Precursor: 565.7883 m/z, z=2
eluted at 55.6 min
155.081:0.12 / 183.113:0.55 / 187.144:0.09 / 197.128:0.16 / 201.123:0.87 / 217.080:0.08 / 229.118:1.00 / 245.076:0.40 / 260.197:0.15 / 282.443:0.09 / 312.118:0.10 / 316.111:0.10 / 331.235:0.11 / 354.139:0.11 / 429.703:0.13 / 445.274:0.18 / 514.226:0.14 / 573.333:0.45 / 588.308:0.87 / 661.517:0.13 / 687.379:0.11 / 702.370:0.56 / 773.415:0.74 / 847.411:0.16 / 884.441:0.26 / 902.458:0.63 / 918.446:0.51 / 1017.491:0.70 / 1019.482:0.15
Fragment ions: 201.123 = a_2, 217.080 = int(DE-CO), 229.118 = b_2, 245.076 = int(DE), 260.197 = y_2, 331.235 = y_3, 445.274 = y_4, 702.370 = y_6, 773.415 = y_7, 884.441 = y_8-H2O, 902.458 = y_8, 1017.491 = y_9
Proposed peptide: LDEAE[Methyl]NNALK
Est. probability: 40%
Other candidates: another sequence or form (60%)

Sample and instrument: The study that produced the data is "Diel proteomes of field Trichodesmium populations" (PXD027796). Recorded for this sample: organism: Trichodesmium; material: colonies of mixed morphology; setting: open ocean surface, subtropical Atlantic; extract: SDS protein extract, tryptic digest. The enzyme used for digestion was trypsin. Mass spectrometer: Q Exactive HF.